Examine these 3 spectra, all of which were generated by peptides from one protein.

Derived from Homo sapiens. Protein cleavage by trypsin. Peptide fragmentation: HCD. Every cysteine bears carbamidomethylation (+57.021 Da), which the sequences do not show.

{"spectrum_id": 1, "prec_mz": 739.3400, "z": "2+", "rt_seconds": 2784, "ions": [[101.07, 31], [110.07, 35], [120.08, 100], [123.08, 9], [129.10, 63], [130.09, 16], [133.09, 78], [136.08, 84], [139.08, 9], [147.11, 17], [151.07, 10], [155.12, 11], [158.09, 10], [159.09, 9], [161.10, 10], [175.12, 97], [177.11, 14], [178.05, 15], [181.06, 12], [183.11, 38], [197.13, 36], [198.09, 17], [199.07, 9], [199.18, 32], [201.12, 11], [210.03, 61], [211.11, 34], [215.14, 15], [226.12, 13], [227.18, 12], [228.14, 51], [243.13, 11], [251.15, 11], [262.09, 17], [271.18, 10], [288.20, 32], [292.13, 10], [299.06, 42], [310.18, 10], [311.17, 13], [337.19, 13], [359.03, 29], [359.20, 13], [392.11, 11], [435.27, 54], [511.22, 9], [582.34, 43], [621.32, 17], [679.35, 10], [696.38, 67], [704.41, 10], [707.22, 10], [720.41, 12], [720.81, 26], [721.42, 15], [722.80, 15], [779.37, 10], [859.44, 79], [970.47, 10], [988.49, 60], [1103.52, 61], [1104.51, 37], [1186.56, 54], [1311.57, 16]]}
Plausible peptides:
1. LNM[+15.9949]DEYNFFLR: 99%
Fragment matches:
120.08 → Imm-F
136.08 → Imm-Y
158.09 → y1-NH3
175.12 → y1
211.11 → b2-NH3
228.14 → b2
262.09 → int. NM[+15.9949]
271.18 → y2-NH3
288.20 → y2
311.17 → b3-CH4SO
392.11 → int. M[+15.9949]DE
435.27 → y3
582.34 → y4
679.35 → y5-NH3
696.38 → y5
859.44 → y6
970.47 → y7-H2O
988.49 → y7
1103.52 → y8
1186.56 → y9-CH4SO

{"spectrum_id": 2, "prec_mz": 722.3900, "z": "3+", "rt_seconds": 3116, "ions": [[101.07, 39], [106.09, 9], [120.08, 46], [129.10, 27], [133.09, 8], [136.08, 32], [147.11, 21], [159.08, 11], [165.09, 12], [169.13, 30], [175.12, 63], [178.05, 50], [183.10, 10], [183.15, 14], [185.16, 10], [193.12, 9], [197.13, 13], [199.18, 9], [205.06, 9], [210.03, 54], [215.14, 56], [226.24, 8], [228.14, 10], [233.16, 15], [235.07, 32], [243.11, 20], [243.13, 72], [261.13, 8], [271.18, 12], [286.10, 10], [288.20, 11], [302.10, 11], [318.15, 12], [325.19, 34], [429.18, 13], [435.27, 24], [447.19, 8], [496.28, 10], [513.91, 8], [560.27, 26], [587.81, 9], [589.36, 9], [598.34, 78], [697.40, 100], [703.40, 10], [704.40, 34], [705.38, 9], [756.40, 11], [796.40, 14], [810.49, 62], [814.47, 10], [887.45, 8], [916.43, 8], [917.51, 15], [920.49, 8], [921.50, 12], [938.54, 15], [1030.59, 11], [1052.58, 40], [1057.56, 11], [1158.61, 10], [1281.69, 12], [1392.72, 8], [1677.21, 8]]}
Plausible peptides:
1. LELGM[+15.9949]PVQTQNQLVYFIR: 90%
Fragment matches:
101.07 → Imm-Q
120.08 → Imm-F
136.08 → Imm-Y
169.13 → int. PV-CO
175.12 → y1
197.13 → int. PV
205.06 → int. GM[+15.9949]
215.14 → a2
228.14 → int. VQ
243.11 → int. QN
243.13 → b2
271.18 → y2-NH3
288.20 → y2
318.15 → int. LGM[+15.9949]
325.19 → int. PVQ
435.27 → y3
447.19 → int. ELGM[+15.9949]
496.28 → b5-CH4SO
560.27 → b5
598.34 → y4
697.40 → y5
705.38 → y11(2+)
756.40 → b7
810.49 → y6
921.50 → y7-NH3
938.54 → y7
1052.58 → y8
1281.69 → y10
1392.72 → y11-NH3

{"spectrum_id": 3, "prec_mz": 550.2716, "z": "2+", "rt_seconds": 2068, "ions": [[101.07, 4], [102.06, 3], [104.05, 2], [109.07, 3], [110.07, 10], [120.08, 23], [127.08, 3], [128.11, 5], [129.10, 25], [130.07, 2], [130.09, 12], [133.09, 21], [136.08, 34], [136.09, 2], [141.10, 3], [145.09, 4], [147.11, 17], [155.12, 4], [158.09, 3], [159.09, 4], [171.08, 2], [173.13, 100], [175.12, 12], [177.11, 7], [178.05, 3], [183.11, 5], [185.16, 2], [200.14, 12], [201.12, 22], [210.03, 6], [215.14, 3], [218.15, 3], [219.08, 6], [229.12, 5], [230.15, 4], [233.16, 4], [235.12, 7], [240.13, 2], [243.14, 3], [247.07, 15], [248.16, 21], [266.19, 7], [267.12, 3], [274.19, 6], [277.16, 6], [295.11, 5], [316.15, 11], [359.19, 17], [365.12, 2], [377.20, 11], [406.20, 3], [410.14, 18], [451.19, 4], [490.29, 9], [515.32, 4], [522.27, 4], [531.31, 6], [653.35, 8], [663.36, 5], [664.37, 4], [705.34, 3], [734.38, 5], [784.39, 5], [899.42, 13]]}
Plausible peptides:
1. SLDMYLETK: 99%
Fragment matches:
102.06 → Imm-E
104.05 → Imm-M
129.10 → y1-H2O
130.09 → y1-NH3
136.08 → Imm-Y
147.11 → y1
173.13 → a2
183.11 → b2-H2O
201.12 → b2
215.14 → int. LE-CO
219.08 → int. DM-CO
229.12 → int. LD
230.15 → y2-H2O
243.14 → int. LE
247.07 → int. DM
248.16 → y2
267.12 → int. MY-CO
277.16 → int. YL
295.11 → int. MY
316.15 → b3
359.19 → y3-H2O
377.20 → y3
406.20 → int. YLE
410.14 → int. DMY
490.29 → y4
653.35 → y5
784.39 → y6
899.42 → y7

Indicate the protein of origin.
Dynein axonemal heavy chain 2 (DNAH2, Q9P225).